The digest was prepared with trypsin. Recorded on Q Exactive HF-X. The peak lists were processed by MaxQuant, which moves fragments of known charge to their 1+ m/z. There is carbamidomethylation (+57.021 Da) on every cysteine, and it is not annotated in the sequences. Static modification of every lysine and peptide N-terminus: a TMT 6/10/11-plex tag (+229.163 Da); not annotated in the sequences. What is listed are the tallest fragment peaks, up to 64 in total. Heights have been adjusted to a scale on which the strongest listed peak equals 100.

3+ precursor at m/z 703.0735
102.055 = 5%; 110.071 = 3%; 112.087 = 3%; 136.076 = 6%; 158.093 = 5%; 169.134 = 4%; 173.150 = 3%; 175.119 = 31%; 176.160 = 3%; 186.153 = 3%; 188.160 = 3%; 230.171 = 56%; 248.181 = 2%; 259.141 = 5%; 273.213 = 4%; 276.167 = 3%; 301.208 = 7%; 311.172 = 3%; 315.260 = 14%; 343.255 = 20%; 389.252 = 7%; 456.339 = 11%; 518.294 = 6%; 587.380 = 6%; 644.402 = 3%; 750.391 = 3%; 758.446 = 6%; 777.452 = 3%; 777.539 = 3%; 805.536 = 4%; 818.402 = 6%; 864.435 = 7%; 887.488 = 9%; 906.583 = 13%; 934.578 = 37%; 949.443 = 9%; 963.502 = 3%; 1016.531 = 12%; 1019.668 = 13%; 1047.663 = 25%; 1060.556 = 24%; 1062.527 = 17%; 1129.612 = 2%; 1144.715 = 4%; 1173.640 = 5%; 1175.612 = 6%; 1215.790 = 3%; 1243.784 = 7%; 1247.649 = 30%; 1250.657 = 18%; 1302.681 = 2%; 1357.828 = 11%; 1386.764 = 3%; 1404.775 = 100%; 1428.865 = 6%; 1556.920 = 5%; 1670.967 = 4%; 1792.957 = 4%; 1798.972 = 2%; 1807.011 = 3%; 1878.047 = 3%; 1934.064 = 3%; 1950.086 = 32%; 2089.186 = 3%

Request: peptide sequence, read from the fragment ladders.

The neutral mass calculated from the precursor m/z 703.0735 and charge 3+ is 2106.199 Da.

y series, reading in from the C-terminus, initial value water plus a proton (19.018):
y1 175.119: +156.101 = R
y? 750.391: +575.272 = a gap that this step does not resolve
y? 864.435: +114.044 = N
y? 963.502: +99.067 = V
y? 1060.556: +97.054 = P
y? 1173.640: +113.084 = L/I
y? 1302.681: +129.041 = E
y? 1807.011: +504.330 = a mass that would fit F + K(+229.16)
Beyond the last y ion, up to the whole peptide (MH+): 300.19 = A with the terminal +229.16

The b-ion series, read from the N-terminus, with a start of 1.007 (one proton):
b1 301.208: +300.201 = A with the terminal +229.16
b3 805.536: +504.328 = a mass that would fit F + K(+229.16)
b4 934.578: +129.042 = E
b5 1047.663: +113.085 = L/I
b6 1144.715: +97.052 = P
b7 1243.784: +99.069 = V
b8 1357.828: +114.044 = N
b9 1428.865: +71.037 = A
b10 1556.920: +128.055 = Q
b11 1670.967: +114.047 = N
Last b ion to MH+ minus water: 418.23 = a gap that this step does not resolve

Joining the ladders at b 1670.967 and y 175.119: 262.13 = a mass that would fit V + Y

Putting the steps together: A(504.328 Da)ELPVNAQN(262.13 Da)R. This is not a full sequence. L stands for leucine or isoleucine, which have the same mass.

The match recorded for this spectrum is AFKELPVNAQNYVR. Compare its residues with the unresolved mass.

504.328: FK(tmt), 504.326 by calculation
262.13: YV, 262.132 by calculation
Calculated mass 2106.199 Da; observed 2106.199 Da.

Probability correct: 0.99
Fragment annotation:
y1: 175.119
y6: 750.391
y7: 864.435
y8: 963.502
y9: 1060.556
y10: 1173.640
y11: 1302.681
y13: 1807.011
b1: 301.208
b3: 805.536
b4: 934.578
b5: 1047.663
b6: 1144.715
b7: 1243.784
b8: 1357.828
b9: 1428.865
b10: 1556.920
b11: 1670.967
y1-NH3: 158.093
a1: 273.213
a3: 777.539
a4: 906.583
a5: 1019.668
a7: 1215.790
int. PVN: 311.172
immonium E: 102.055
immonium R-NH3: 112.087
immonium Y: 136.076
tag ion: 230.171